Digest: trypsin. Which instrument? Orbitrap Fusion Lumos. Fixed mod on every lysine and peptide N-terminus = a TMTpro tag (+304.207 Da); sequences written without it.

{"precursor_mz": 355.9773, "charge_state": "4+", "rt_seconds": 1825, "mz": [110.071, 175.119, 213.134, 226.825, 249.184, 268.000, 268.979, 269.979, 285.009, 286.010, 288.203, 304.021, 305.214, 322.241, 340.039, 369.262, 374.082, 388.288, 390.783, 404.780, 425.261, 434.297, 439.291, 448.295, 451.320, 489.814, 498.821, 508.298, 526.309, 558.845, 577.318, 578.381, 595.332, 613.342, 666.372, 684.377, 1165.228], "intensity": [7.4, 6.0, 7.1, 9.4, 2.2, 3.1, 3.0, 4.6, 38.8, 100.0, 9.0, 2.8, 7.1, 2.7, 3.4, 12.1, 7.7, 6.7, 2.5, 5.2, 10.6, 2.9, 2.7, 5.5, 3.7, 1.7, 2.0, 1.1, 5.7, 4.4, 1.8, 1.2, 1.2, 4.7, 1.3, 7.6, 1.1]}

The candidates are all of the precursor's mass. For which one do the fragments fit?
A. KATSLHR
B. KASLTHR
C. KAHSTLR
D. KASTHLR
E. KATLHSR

Selected: D, KASTHLR.

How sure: 99%
Peak labels:
b(1)^2	369.262
y(3)	425.261
y(2)	288.203
y(6)	684.377
imm(H)	110.071
whole tag	305.214
y(3)^2	213.134
y(1)	175.119
y(4)	526.309
b(3)^2	448.295
b(2)^2	404.780
y(5)	613.342
b(3)-H2O^2	439.291
b(4)^2	498.821
b(4)-H2O^2	489.814
y(6)-H2O	666.372
y(5)-H2O	595.332
y(4)-H2O	508.298